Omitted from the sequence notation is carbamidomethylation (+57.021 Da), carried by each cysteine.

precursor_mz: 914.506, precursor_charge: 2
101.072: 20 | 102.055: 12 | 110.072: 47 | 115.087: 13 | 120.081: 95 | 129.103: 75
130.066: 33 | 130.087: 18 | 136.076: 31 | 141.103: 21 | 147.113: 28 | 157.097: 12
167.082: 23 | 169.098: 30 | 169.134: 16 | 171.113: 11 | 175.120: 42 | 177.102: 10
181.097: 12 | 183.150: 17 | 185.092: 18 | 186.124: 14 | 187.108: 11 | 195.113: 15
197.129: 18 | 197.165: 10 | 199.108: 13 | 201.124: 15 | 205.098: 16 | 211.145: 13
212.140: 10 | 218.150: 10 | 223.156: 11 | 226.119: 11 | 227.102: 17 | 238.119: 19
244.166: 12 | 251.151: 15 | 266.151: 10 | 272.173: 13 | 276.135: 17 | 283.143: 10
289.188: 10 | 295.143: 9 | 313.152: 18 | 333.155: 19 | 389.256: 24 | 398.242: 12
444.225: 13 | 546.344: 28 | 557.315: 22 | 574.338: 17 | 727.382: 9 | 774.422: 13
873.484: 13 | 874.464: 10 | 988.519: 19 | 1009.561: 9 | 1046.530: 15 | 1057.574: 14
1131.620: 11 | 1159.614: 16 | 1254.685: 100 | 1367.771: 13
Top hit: KGFQLPANVVAQADLTR
Probability correct: 90%
Modifications: none; Intensity explained: 38%; Observed mass: 1826.997 Da; Residues the ladder does not order: K1-G2, F3-Q4, P6-V9, A11-D14, L15-T16
Identified fragments: 101.072 [Imm-Q], 120.081 [Imm-F], 169.098 [b2-NH3], 175.120 [y1], 186.124 [b2], 283.143 [PAN internal], 333.155 [GFQ internal], 389.256 [y3], 398.242 [VVAQ internal], 444.225 [b4-NH3], 546.344 [a5], 557.315 [b5-NH3], 574.338 [b5], 774.422 [y7], 873.484 [y8], 1254.685 [y12], 1367.771 [y13]

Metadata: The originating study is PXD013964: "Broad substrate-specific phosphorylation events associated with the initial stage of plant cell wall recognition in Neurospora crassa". Biological source: Neurospora crassa. Conditions of this sample: strain: FGSC 2489; genotype: wild type; medium: Vogel's salts, pre-grown on 2% sucrose; treatment: cellobiose; dose: 0.5%; time: 2 minute; extract: IMAC phosphopeptide enrichment. Digestion of the proteins employed trypsin. MS/MS acquired on Q Exactive.